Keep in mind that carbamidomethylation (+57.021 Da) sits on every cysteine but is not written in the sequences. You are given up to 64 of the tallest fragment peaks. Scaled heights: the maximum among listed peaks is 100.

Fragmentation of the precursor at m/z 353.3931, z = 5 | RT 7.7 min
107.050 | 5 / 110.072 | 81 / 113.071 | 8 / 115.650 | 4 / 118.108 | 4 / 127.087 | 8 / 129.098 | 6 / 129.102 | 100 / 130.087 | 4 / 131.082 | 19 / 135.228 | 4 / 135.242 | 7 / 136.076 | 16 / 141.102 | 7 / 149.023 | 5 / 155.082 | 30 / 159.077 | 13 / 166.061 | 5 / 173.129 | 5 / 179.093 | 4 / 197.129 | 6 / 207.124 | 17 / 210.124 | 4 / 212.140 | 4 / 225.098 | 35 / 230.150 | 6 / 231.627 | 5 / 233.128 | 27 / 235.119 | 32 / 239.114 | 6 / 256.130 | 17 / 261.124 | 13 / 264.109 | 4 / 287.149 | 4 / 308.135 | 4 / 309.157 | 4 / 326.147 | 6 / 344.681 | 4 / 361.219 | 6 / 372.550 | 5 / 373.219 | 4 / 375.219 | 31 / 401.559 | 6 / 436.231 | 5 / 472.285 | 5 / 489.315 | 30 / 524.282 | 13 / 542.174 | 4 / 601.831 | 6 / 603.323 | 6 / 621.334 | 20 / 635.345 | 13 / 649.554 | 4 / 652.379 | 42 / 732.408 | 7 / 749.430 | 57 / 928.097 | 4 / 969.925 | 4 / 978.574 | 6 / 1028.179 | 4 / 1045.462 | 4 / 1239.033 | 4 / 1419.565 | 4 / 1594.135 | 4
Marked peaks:
110.072	imm. H
129.102	y1-H2O
130.087	y1-NH3
136.076	imm. Y
141.102	a2
256.130	internal PGT
308.135	internal SHT-H2O
309.157	b4-H2O
326.147	internal SHT
372.550	y9³⁺
373.219	y3-NH3
375.219	y6²⁺
401.559	y10³⁺
472.285	y4-NH3
489.315	y4
601.831	y10²⁺
603.323	internal PYVRS
635.345	y5-NH3
652.379	y5
732.408	y6-NH3
749.430	y6
978.574	y8
Top candidate: APGTPHSHTKPYVRSK (confidence 90%)
Modified residues: none
Molecular formula: C78H123N25O22
Monoisotopic mass: 1761.9275 Da
Error: +0.9 ppm
Share of listed intensity explained: 55%
Backbone bonds with an ion: 6 of 15
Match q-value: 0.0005
From protein: Large ribosomal subunit protein eL18 (Rpl18, P35980)
Taxon: Mus musculus

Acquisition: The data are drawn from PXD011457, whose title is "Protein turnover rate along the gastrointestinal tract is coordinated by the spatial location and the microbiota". The sample material stems from Mus musculus. Sample details: fraction: SAX fraction pH 11. Protein cleavage by trypsin. Fragmentation was done with HCD.